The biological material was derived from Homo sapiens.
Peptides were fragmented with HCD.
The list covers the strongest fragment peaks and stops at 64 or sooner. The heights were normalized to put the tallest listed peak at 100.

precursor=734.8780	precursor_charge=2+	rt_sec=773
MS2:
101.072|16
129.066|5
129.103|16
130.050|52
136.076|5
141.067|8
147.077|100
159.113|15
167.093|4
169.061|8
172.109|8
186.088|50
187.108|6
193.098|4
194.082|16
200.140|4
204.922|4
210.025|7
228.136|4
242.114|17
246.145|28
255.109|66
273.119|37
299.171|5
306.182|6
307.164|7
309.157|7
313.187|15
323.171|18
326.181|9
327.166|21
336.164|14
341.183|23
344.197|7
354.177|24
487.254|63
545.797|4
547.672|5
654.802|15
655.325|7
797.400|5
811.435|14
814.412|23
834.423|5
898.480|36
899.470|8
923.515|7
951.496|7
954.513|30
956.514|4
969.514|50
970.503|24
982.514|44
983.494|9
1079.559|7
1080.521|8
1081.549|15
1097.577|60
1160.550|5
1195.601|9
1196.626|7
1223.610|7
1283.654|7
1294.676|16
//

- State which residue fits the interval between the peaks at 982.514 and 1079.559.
  The gap comes to 97.045. The residue that fits is proline (P), residue mass 97.053.

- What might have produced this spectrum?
  ANSVQASRPAPGSVQ
Match confidence: almost certain, 99%

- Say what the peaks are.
  Q immonium = 101.07 | y1-18 = 129.07 | y1-17 = 130.05 | y1 = 147.08 | internal SV-28 = 159.11 | b2-17 = 169.06 | b2 = 186.09 | internal SV = 187.11 | y2-18 = 228.14 | internal PGS = 242.11 | y2 = 246.15 | b3-18 = 255.11 | b3 = 273.12 | internal VQA = 299.17 | internal PAPG = 323.17 | internal PGSV = 341.18 | b4-18 = 354.18 | y5 = 487.25 | b8-17 = 797.40 | y8 = 811.44 | b8 = 814.41 | y9 = 898.48 | y10-18 = 951.50 | a10 = 954.51 | y10 = 969.51 | b10 = 982.51 | b11 = 1079.56 | y11 = 1097.58 | y12 = 1196.63 | b13 = 1223.61 | y13 = 1283.65

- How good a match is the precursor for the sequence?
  -1.1 ppm, based on a calculated m/z of 734.8788.